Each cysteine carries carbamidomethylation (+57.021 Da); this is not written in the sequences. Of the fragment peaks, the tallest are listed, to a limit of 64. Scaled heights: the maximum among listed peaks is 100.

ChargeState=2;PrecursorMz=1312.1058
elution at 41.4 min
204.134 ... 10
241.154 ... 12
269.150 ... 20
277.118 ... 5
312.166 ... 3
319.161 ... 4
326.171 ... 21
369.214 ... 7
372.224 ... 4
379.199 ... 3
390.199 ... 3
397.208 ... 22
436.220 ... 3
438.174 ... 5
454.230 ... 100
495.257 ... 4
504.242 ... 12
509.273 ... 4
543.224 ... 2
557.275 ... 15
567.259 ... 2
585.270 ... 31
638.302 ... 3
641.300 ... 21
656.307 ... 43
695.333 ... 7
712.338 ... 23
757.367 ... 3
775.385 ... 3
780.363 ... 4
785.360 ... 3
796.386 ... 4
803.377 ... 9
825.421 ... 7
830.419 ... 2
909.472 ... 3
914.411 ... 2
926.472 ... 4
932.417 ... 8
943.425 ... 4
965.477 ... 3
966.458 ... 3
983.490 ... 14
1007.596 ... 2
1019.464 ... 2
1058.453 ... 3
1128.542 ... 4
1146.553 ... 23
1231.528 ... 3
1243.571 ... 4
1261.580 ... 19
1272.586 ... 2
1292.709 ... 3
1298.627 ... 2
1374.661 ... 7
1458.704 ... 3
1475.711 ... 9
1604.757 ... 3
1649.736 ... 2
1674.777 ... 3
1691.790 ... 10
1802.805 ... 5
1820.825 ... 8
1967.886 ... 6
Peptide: [Delta:H(2)C(2)]-IEGAGMAFESETIDYGTIAHNADGK, 0.90
Modified residues: an acetaldehyde adduct on the N-terminus | Mass error: +2.4 ppm | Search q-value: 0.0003 | Order taken from the database: I1-E2, G24-K25
Fragment matches:
204.13 y2
241.15 a2
269.15 b2
277.12 internal FE
319.16 y3
326.17 b3
369.21 a4
379.20 b4-H2O
390.20 y4
397.21 b4
436.22 b5-H2O
438.17 internal HNAD
454.23 b5
504.24 y5
557.28 a6
567.26 b6-H2O
585.27 b6
638.30 b7-H2O
641.30 y6
656.31 b7
712.34 y7
775.39 a8
785.36 b8-H2O
803.38 b8
825.42 y8
914.41 b9-H2O
926.47 y9
932.42 b9
965.48 y10-H2O
966.46 y10-NH3
983.49 y10
1128.54 y11-H2O
1146.55 y11
1231.53 b12-H2O
1243.57 y12-H2O
1261.58 y12
1374.66 y13
1475.71 y14
1604.76 y15
1691.79 y16
1802.81 y17-H2O
1820.83 y17
1967.89 y18

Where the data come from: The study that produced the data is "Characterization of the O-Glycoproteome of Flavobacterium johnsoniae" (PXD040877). Source species: Flavobacterium johnsoniae UW101. Sample conditions: strain: UW101; extract: SDS-PAGE gel bands, trypsin digest. The digestion used trypsin. Data acquired on Orbitrap Fusion Lumos.